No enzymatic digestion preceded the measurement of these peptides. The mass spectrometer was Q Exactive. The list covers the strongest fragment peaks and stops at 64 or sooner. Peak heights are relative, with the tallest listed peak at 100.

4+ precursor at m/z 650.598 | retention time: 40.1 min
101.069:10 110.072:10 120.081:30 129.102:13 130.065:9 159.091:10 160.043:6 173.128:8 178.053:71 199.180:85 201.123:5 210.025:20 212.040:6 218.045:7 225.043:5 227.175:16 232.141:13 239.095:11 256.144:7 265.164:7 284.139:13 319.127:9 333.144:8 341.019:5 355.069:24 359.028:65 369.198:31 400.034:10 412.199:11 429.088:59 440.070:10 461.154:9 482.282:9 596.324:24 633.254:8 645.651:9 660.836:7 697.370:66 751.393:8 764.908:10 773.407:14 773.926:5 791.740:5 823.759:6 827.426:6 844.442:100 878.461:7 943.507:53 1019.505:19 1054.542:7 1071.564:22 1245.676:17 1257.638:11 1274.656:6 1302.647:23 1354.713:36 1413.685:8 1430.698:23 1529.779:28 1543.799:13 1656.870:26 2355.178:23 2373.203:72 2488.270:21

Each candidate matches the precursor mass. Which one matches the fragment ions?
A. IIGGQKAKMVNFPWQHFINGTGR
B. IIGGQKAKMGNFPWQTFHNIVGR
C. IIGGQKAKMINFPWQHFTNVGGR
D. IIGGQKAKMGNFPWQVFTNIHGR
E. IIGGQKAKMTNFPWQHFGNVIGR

Candidate D, IIGGQKAKMGNFPWQVFTNIHGR.

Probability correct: 99%
Peak annotations: imm Q at 101.069 | imm H at 110.072 | imm F at 120.081 | imm W at 159.091 | a2 at 199.180 | b2 at 227.175 | y2 at 232.141 | int(PW-CO) at 256.144 | int(PW) at 284.139 | y3 at 369.198 | int(PWQ) at 412.199 | y4 at 482.282 | y5 at 596.324 | y6 at 697.370 | y12++ at 751.393 | b14++ at 764.908 | y21+++ at 791.740 | y7 at 844.442 | b16++ at 878.461 | y8 at 943.507 | y9-NH3 at 1054.542 | y9 at 1071.564 | b12 at 1245.676 | y10 at 1257.638 | y11 at 1354.713 | b15 at 1656.870 | y21-H2O at 2355.178 | y21 at 2373.203